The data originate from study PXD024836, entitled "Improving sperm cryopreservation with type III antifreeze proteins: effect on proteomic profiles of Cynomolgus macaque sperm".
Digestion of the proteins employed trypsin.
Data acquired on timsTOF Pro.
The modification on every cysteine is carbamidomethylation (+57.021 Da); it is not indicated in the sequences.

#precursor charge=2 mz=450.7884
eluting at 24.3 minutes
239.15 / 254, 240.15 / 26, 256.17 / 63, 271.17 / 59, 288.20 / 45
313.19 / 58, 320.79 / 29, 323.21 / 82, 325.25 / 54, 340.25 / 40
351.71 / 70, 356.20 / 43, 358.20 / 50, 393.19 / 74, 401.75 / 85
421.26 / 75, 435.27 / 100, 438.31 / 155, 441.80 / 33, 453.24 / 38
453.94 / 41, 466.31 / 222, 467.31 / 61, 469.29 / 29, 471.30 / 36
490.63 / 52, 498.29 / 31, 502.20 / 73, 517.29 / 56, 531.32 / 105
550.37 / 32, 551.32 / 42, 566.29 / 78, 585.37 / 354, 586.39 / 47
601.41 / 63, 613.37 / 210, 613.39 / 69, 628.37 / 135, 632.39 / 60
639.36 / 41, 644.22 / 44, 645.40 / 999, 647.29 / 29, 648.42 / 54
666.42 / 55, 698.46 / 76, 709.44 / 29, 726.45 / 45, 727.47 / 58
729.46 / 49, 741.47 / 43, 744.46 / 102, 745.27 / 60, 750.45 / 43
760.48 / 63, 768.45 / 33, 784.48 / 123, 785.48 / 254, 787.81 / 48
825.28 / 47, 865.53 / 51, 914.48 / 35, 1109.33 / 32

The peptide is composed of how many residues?
The peptide is 7 residues long.

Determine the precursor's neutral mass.
899.562 Da, the result of (m/z minus 1.00728) times 2.

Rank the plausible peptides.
{"VRPLFLR": 0.85, "none of these": 0.15}

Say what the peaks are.
239.15 (b2-NH3+), 256.17 (b2+), 271.17 (y2-NH3+), 288.20 (y2+), 323.21 (y5++), 435.27 (y3+), 438.31 (a4+), 441.80 (precursor-H2O++), 466.31 (b4+), 531.32 (y4-NH3+), 613.37 (b5+), 628.37 (y5-NH3+), 645.40 (y5+), 698.46 (a6+), 709.44 (b6-NH3+), 726.45 (b6+), 784.48 (y6-NH3+)

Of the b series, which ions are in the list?
b2, b4, b5 and b6.

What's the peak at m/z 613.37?
m/z 613.37 is due to b5+, that is, the first 5 residues (VRPLF), charge 1+.